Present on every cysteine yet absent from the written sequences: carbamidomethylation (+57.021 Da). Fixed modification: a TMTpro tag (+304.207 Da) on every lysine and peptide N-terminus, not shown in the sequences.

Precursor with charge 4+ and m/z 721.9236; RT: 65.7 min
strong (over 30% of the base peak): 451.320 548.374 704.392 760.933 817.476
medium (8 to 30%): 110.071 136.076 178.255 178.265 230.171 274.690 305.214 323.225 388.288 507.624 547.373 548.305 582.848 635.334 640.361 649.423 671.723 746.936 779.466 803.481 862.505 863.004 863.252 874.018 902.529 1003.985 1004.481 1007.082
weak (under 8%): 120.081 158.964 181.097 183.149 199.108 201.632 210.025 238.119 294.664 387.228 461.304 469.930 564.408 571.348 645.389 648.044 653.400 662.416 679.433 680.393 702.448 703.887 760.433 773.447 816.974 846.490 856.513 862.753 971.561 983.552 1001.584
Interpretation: SQDPKDQLLLGPTYATPK
Confidence: 0.99
Modified residues: only the fixed ones
Theoretical neutral mass: 2883.6527 Da
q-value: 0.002
Protein: Trifunctional enzyme subunit beta, mitochondrial (Hadhb, Q99JY0)
Residues: 345-362
Precursor neutral mass: 2883.665 Da
Termini: one end was not made by the enzyme
Assigned peaks: 136.076 Y immonium | 181.097 int PT-H2O | 199.108 int PT | 274.690 y2^2 | 305.214 cleaved tag | 451.320 y1 | 548.374 y2 | 582.848 b5^2 | 635.334 b3 | 640.361 b6^2 | 645.389 int DPK | 649.423 y3 | 702.448 y4-H2O | 704.392 b7^2 | 760.933 b8^2 | 773.447 int QDPK | 803.481 y12^2 | 817.476 b9^2 | 874.018 b10^2 | 902.529 b11^2 | 1001.584 b13^2

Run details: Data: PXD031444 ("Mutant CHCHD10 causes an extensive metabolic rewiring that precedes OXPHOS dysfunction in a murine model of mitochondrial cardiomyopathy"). Sample source (organism): Mus musculus. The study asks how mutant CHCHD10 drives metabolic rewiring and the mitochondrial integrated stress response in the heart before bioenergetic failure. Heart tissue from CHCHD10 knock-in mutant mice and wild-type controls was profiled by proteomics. Recorded for this sample: material: heart. Proteins were digested with trypsin. The mass spectrometer used was Orbitrap Fusion Lumos, with HCD as the fragmentation method.